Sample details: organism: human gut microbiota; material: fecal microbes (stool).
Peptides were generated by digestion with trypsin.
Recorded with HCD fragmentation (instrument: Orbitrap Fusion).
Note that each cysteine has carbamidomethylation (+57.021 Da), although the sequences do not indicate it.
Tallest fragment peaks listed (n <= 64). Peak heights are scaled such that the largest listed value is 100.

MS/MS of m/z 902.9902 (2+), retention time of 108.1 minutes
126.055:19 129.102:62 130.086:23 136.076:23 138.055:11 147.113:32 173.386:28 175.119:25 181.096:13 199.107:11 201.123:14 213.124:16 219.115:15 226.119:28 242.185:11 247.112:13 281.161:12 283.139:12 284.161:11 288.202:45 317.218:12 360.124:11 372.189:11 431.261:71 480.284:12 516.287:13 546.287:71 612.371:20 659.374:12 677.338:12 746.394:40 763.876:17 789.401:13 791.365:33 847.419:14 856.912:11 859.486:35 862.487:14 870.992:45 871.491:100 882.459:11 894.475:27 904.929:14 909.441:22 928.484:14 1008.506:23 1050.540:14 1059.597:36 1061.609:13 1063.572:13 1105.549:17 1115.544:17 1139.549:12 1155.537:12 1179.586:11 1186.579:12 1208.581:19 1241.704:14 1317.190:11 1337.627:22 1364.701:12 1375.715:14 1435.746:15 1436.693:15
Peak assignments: 147.113 -> y1 | 317.218 -> y3 | 431.261 -> y5 | 546.287 -> y6 | 659.374 -> y7 | 859.486 -> y9 | 242.185 -> b2 | 847.419 -> b7 | 129.102 -> y1-H2O | 130.086 -> y1-NH3 | 1241.704 -> y13-CH4SO | 928.484 -> b8-H2O | 870.992 -> parent-CH4SO 2+ | 894.475 -> parent-NH3 2+
Candidate: KLEEM[Oxidation]VTVLSIDGGGIK (almost certain)
Modifications: oxidation on M5; Chemical formula: C78H137N19O27S; Monoisotopic mass: 1803.9652 Da; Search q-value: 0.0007; Measured neutral mass: 1803.966 Da; Cleavage: one end was not made by the enzyme